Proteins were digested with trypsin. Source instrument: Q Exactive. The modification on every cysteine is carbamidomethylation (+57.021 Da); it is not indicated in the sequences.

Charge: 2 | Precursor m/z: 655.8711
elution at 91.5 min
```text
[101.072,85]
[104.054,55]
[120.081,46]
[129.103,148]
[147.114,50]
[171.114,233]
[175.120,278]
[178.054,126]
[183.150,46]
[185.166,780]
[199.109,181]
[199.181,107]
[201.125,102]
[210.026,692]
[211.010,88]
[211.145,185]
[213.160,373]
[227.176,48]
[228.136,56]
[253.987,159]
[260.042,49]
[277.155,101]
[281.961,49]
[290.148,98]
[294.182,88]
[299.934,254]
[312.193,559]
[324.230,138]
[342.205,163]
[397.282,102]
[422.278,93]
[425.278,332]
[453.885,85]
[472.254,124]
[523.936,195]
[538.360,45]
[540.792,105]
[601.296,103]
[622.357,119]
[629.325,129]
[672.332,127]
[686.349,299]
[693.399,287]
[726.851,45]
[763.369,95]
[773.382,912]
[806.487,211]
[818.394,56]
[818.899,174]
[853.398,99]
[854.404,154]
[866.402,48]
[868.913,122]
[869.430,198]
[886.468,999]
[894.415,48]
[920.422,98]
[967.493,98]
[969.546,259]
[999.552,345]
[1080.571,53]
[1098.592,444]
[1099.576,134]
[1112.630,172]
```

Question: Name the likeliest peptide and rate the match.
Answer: TPLIISGPLEDR
Match probability: 0.99

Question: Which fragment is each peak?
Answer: 175.120 y1 +R, 290.148 y2 +D, 629.325 y5 +PLE, 686.349 y6 +G, 773.382 y7 +S, 886.468 y8 +I, 999.552 y9 +I, 1112.630 y10 +L, 199.109 b2 +TP, 312.193 b3 +L, 425.278 b4 +I, 538.360 b5 +I, 294.182 b3-H2O, 171.114 a2, 397.282 a4, 324.230 internal PLI